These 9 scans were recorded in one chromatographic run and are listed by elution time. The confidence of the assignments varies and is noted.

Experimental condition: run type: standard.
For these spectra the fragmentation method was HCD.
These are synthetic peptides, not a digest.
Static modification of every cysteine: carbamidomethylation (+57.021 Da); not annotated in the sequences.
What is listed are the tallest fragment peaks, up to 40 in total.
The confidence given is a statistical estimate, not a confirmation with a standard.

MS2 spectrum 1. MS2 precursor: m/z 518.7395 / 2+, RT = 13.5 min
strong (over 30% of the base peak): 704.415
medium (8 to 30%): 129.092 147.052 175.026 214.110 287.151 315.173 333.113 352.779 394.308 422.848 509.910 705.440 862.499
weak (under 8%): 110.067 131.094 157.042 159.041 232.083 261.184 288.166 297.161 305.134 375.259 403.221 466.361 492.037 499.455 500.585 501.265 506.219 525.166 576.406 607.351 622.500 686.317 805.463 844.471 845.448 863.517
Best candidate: SSGTPTMNGGK
Estimated confidence: toss-up
Peak identities:
686.317 → y(7)-H2O

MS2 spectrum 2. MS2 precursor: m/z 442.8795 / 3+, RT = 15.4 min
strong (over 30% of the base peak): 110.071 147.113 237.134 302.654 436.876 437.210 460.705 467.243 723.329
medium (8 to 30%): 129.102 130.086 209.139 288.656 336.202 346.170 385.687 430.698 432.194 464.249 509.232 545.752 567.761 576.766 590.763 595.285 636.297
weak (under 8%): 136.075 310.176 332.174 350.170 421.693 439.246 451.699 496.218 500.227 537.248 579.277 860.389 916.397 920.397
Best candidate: HVVMHSGDGPYK
Estimated confidence: near certain
Elemental formula: C58H87N17O17S
Error: -1.5 ppm
Intensity explained: 90%
Backbone bonds with an ion: 11 of 11
Peak identities:
147.113 → y(1)
310.176 → y(2)
464.249 → y(4)
579.277 → y(5)
636.297 → y(6)
723.329 → y(7)
860.389 → y(8)
430.698 → y(8)^2
496.218 → y(9)^2
545.752 → y(10)^2
595.285 → y(11)^2
237.134 → b(2)
336.202 → b(3)
467.243 → b(4)
302.654 → b(5)^2
346.170 → b(6)^2
432.194 → b(8)^2
920.397 → b(9)
460.705 → b(9)^2
509.232 → b(10)^2
590.763 → b(11)^2
129.102 → y(1)-H2O
130.086 → y(1)-NH3
421.693 → y(8)-H2O^2
451.699 → b(9)-H2O^2
500.227 → b(10)-H2O^2
209.139 → a(2)
439.246 → a(4)
436.876 → parent-H2O^3
110.071 → imm. H
136.075 → imm. Y
437.210 → parent-H2O^3+i

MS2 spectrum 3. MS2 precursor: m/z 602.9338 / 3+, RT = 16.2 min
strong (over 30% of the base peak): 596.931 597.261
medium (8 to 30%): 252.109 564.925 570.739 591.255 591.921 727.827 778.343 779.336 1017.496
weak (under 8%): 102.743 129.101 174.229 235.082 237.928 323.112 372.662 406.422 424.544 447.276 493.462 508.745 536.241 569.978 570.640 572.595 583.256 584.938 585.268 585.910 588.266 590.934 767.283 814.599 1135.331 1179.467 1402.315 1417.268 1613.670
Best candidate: NHTGEKPYICNECGK
Estimated confidence: very likely
Elemental formula: C74H115N23O26S2
Error: -1.6 ppm
Intensity explained: 57%
Backbone bonds with an ion: 4 of 14
Peak identities:
767.283 → y(6)
570.739 → y(9)^2
727.827 → y(12)^2
778.343 → y(13)^2
252.109 → b(2)
129.101 → y(1)-H2O
235.082 → b(2)-NH3
596.931 → parent-H2O^3
597.261 → parent-NH3^3

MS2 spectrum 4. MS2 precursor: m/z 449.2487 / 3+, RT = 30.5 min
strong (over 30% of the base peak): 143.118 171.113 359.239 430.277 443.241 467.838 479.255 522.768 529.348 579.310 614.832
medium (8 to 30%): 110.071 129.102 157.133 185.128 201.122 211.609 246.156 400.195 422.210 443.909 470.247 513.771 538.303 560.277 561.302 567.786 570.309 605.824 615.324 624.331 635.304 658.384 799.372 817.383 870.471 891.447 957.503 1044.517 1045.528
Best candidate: VALSSETEVALAR
Estimated confidence: near certain
Elemental formula: C57H100N16O21
Error: -0.5 ppm
Intensity explained: 71%
Backbone bonds with an ion: 6 of 12
Peak identities:
246.156 → y(2)
359.239 → y(3)
430.277 → y(4)
529.348 → y(5)
658.384 → y(6)
171.113 → b(2)
817.383 → b(8)
870.471 → y(8)-H2O
957.503 → y(9)-H2O
479.255 → y(9)-H2O^2
1044.517 → y(10)-H2O
1045.528 → y(10)-NH3
522.768 → y(10)-H2O^2
579.310 → y(11)-H2O^2
614.832 → y(12)-H2O^2
615.324 → y(12)-NH3^2
799.372 → b(8)-H2O
143.118 → a(2)
443.241 → parent-H2O^3
157.133 → internal-AL-CO
185.128 → internal-AL
201.122 → internal-LS

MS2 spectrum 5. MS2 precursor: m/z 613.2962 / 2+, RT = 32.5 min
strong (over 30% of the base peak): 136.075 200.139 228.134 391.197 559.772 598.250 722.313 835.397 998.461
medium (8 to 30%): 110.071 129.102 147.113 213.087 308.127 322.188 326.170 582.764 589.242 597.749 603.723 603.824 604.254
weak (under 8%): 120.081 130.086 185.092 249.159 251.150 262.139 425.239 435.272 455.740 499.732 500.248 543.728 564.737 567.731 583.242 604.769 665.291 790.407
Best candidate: NLYIGSANDMK
Estimated confidence: near certain
Elemental formula: C52H84N14O18S
Error: -2.5 ppm
Intensity explained: 51%
Backbone bonds with an ion: 5 of 10
Peak identities:
147.113 → y(1)
665.291 → y(6)
722.313 → y(7)
835.397 → y(8)
998.461 → y(9)
499.732 → y(9)^2
228.134 → b(2)
391.197 → b(3)
129.102 → y(1)-H2O
130.086 → y(1)-NH3
200.139 → a(2)
136.075 → imm. Y

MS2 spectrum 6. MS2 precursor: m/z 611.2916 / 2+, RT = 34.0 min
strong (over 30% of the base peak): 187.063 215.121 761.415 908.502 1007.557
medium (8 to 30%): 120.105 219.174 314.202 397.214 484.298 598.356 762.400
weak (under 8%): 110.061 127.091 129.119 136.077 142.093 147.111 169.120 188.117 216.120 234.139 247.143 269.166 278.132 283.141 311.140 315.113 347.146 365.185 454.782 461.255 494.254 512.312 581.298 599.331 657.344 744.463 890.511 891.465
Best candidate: DVVFYNSYSK
Estimated confidence: toss-up
Peak identities:
147.111 → y(1)
397.214 → y(3)
136.077 → imm. Y

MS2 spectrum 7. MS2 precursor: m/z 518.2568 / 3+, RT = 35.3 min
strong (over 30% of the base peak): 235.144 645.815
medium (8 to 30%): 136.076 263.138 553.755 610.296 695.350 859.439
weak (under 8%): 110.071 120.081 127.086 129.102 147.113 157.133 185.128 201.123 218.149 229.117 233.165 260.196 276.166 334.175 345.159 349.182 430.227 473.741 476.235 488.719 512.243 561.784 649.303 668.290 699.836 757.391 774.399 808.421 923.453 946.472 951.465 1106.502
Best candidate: YVAICSPLHYSSR
Estimated confidence: near certain
Elemental formula: C69H105N19O20S
Error: -1.2 ppm
Intensity explained: 81%
Backbone bonds with an ion: 9 of 12
Peak identities:
349.182 → y(3)
512.243 → y(4)
649.303 → y(5)
859.439 → y(7)
430.227 → y(7)^2
946.472 → y(8)
473.741 → y(8)^2
1106.502 → y(9)
553.755 → y(9)^2
610.296 → y(10)^2
645.815 → y(11)^2
695.350 → y(12)^2
263.138 → b(2)
334.175 → b(3)
235.144 → a(2)
157.133 → internal-AI-CO
185.128 → internal-AI
345.159 → internal-AIC
110.071 → imm. H
136.076 → imm. Y

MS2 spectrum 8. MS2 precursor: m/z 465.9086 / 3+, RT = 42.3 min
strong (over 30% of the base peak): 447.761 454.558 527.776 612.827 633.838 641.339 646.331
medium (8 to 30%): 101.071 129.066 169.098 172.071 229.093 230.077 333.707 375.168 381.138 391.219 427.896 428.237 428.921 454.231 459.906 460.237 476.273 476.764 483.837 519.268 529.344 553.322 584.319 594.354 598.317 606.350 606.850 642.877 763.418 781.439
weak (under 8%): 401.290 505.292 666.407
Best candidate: NGGLCLDLGHALR
Estimated confidence: near certain
Elemental formula: C58H98N20O18S
Error: -3.5 ppm
Intensity explained: 52%
Backbone bonds with an ion: 8 of 12
Peak identities:
553.322 → y(5)
666.407 → y(6)
333.707 → y(6)^2
781.439 → y(7)
391.219 → y(7)^2
447.761 → y(8)^2
527.776 → y(9)^2
584.319 → y(10)^2
612.827 → y(11)^2
641.339 → y(12)^2
427.896 → y(12)^3
172.071 → b(2)
229.093 → b(3)
763.418 → y(7)-H2O
519.268 → y(9)-NH3^2
459.906 → parent-H2O^3
460.237 → parent-NH3^3

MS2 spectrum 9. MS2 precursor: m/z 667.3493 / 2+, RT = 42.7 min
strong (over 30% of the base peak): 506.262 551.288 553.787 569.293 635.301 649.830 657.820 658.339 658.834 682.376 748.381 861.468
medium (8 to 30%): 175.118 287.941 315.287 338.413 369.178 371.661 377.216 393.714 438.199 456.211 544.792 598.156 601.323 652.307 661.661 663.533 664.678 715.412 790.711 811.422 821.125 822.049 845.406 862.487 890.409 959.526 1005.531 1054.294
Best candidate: QVTGSLLEETTR
Estimated confidence: near certain
Elemental formula: C55H96N16O22
Error: -3.3 ppm
Intensity explained: 57%
Backbone bonds with an ion: 8 of 11
Peak identities:
175.118 → y(1)
377.216 → y(3)
506.262 → y(4)
635.301 → y(5)
748.381 → y(6)
861.468 → y(7)
1005.531 → y(9)
553.787 → y(10)^2
544.792 → y(10)-H2O^2
369.178 → b(4)-NH3
456.211 → b(5)-NH3
569.293 → b(6)-NH3
682.376 → b(7)-NH3
811.422 → b(8)-NH3
658.339 → parent-H2O^2
658.834 → parent-NH3^2